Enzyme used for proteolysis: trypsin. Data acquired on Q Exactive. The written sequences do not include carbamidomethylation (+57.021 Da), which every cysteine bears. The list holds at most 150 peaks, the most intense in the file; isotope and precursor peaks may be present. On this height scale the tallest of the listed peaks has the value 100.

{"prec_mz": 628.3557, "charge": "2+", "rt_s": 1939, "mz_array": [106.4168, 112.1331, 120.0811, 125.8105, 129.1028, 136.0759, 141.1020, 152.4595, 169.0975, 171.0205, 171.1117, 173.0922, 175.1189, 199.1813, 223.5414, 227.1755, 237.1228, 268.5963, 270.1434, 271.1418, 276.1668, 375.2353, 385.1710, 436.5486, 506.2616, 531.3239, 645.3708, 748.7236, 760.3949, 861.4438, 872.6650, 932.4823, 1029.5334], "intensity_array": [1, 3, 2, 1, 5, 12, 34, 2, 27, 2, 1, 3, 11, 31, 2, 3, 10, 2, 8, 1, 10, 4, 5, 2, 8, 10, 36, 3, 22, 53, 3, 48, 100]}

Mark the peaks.
1029.5334 (y10+); 861.4438 (y8+); 932.4823 (y9+); 645.3708 (y6+); 141.1020 (int PA-CO); 199.1813 (a2+); 169.0975 (int PA); 760.3949 (y7+); 175.1189 (y1+); 276.1668 (y2+); 531.3239 (y5+); 270.1434 (int PAT); 506.2616 (y10-H2O++); 385.1710 (int PATD); 375.2353 (y3+); 227.1755 (b2+); 173.0922 (int AT); 271.1418 (int NGV)

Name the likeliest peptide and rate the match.
IIPATDNGVVTR
Conf.: 99%